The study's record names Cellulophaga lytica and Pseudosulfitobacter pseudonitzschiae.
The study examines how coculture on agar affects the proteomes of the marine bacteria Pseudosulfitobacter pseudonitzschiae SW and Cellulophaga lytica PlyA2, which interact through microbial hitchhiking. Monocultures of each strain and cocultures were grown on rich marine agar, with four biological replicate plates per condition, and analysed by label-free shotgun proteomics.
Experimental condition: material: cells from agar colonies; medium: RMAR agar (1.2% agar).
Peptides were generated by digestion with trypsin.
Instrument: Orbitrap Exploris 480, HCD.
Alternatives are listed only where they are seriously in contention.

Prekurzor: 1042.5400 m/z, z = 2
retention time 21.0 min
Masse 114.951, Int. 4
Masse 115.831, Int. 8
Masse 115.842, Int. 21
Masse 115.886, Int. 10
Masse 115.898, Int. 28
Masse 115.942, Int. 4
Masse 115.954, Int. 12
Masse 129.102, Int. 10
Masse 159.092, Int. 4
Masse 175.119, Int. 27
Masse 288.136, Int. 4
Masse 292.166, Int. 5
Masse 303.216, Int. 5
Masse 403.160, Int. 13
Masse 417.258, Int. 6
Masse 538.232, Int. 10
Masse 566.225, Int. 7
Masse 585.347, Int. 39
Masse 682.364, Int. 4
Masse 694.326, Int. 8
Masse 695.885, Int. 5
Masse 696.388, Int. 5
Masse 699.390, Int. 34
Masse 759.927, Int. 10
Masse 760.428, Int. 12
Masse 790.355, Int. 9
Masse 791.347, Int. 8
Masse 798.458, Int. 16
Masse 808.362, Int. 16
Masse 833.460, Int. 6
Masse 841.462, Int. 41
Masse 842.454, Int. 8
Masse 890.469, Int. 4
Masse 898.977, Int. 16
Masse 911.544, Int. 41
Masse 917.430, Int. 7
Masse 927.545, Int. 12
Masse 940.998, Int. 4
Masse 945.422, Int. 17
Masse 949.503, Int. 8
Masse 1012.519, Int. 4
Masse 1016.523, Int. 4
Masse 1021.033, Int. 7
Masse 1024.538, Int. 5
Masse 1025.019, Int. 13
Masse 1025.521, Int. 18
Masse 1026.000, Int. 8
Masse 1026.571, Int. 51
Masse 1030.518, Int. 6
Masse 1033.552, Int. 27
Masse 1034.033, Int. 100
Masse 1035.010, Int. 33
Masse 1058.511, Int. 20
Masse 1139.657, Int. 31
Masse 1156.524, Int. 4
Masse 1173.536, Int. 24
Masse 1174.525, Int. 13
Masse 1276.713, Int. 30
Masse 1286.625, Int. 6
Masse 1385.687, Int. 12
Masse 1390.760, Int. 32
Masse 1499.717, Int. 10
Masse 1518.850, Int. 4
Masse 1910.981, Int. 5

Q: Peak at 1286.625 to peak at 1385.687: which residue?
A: It works out to 99.062, which fits valine (V) (residue mass 99.068).

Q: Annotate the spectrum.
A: y1 +R at 175.119 | y2 +K at 303.216 | y3 +N at 417.258 | y5 +PA at 585.347 | y6 +N at 699.390 | y7 +V at 798.458 | y8 +L at 911.544 | y9 +D at 1026.571 | y10 +I at 1139.657 | y11 +H at 1276.713 | y12 +N at 1390.760 | y12++ at 695.885 | y13 +K at 1518.850 | y13++ at 759.927 | y14++ +Y at 841.462 | y15++ +D at 898.977 | y16++ +T at 949.503 | b2 +WT at 288.136 | b3 +D at 403.160 | b4 +Y at 566.225 | b5 +K at 694.326 | b6 +N at 808.362 | b7 +H at 945.422 | b8 +I at 1058.511 | b9 +D at 1173.536 | b10 +L at 1286.625 | b11 +V at 1385.687 | b12 +N at 1499.717 | y6-NH3 at 682.364 | y15-NH3++ at 890.469 | b6-H2O at 790.355 | a4 at 538.232 | a7 at 917.430 | a8 at 1030.518 | p-NH3++ at 1034.033 | YK internal at 292.166 | immonium W at 159.092 | y12++ iso1 at 696.388 | y13++ iso1 at 760.428

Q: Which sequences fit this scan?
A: WTDYKNHIDLVNPANKR
Match confidence: 0.99

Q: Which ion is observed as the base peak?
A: m/z 1034.033 is p-NH3++: the whole peptide after loss of ammonia.

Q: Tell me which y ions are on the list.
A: y1, y2, y3, y5, y6, y7, y8, y9, y10, y11, y12, y13, y14, y15 and y16.

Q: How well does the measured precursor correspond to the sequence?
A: Theoretical m/z 1042.5372; mass error +2.7 ppm.